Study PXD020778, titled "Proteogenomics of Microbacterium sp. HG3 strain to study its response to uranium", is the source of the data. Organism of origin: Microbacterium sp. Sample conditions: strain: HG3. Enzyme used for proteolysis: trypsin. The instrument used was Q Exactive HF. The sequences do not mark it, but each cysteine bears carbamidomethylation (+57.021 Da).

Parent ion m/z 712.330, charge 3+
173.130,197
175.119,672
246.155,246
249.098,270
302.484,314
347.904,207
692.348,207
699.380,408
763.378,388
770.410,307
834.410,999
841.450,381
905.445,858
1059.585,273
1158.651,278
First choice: GGDADSRQNESLAAAEM(ox)LGAR, highly likely, 90%
Modifications: oxidation on M17
Chemical formula: C83H139N29O35S
Theoretical neutral mass: 2133.9709 Da
Explained intensity: 74%
Backbone bonds with an ion: 6 of 20
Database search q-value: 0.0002
Order not shown by the fragments: G1-L12, E16-G19
Assignments:
y1	175.119
y2	246.155
y6	692.348
y7	763.378
y8	834.410
y9	905.445
y7-CH4SO	699.380
y8-CH4SO	770.410
y9-CH4SO	841.450